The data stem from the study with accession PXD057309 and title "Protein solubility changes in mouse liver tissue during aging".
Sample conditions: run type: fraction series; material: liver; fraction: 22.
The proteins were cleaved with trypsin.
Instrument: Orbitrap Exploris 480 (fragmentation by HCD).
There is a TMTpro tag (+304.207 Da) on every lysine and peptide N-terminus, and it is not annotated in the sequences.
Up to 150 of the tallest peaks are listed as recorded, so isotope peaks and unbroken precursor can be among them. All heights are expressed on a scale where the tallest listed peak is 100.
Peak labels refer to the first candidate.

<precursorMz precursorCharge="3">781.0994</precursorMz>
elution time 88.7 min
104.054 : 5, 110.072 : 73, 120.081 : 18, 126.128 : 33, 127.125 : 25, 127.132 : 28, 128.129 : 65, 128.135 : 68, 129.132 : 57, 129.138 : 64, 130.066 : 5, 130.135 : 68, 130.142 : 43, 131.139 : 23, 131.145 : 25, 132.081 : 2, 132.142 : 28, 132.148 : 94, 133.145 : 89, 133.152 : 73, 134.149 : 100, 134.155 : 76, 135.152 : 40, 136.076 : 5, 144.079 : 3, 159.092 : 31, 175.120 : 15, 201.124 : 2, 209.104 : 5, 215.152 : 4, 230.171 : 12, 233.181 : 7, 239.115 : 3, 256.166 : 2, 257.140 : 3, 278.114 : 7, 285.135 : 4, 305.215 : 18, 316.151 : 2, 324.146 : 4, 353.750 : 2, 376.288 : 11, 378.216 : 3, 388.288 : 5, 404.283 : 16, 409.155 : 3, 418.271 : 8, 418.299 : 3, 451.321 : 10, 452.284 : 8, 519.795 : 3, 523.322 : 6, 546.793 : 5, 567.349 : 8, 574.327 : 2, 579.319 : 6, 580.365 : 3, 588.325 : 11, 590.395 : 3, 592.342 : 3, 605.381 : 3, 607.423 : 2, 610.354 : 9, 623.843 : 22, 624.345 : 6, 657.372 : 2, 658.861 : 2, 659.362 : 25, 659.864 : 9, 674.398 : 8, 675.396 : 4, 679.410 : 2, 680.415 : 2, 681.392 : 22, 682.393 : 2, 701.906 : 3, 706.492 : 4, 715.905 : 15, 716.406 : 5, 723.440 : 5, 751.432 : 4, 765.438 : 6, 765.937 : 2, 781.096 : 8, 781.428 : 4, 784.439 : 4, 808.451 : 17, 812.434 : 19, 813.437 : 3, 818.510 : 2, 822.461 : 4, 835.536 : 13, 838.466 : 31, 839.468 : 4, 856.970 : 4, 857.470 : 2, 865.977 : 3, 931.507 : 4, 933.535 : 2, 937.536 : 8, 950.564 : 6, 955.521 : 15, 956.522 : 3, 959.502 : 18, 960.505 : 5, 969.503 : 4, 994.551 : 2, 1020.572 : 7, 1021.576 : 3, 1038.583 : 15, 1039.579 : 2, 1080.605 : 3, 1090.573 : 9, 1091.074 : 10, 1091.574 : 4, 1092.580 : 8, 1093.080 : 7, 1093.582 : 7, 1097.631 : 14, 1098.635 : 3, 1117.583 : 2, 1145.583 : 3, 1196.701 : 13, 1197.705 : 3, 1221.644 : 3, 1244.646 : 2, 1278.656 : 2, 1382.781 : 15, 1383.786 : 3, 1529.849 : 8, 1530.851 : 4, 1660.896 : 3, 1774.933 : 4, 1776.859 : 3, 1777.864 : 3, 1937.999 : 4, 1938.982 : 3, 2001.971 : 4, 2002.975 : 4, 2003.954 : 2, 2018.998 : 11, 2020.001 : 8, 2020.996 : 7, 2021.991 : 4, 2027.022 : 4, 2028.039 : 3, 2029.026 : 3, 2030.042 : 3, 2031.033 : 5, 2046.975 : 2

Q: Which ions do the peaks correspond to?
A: 175.120 = y1, 607.423 = y2, 706.492 = y3, 353.750 = y3(2+), 835.536 = y4, 418.271 = y4(2+), 950.564 = y5, 1097.631 = y6, 1196.701 = y7, 1382.781 = y8, 1529.849 = y9, 1660.896 = y10, 1774.933 = y11, 1937.999 = y12, 969.503 = y12(2+), 404.283 = b1, 567.349 = b2, 681.392 = b3, 812.434 = b4, 959.502 = b5, 1145.583 = b6, 1244.646 = b7, 590.395 = y2-17, 818.510 = y4-17, 933.535 = y5-17, 1080.605 = y6-17, 376.288 = a1, 784.439 = a4, 931.507 = a5, 1117.583 = a6, 781.096 = parent(3+), 409.155 = internal YNM, 104.054 = imm M, 120.081 = imm F, 136.076 = imm Y, 159.092 = imm W, 305.215 = tag ion, 126.128 = reporter, 127.125 = reporter, 127.132 = reporter, 128.129 = reporter, 128.135 = reporter, 129.132 = reporter, 129.138 = reporter, 130.135 = reporter, 130.142 = reporter, 131.139 = reporter, 131.145 = reporter, 132.142 = reporter, 132.148 = reporter, 133.145 = reporter, 133.152 = reporter, 134.149 = reporter, 134.155 = reporter, 135.152 = reporter, 682.393 = b3+i, 781.428 = parent(3+)+i, 813.437 = b4+i, 960.505 = b5+i, 1098.635 = y6+i, 1197.705 = y7+i, 1383.786 = y8+i, 1530.851 = y9+i

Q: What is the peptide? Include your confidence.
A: VYNMFWVFDEVKR
ID confidence: almost certain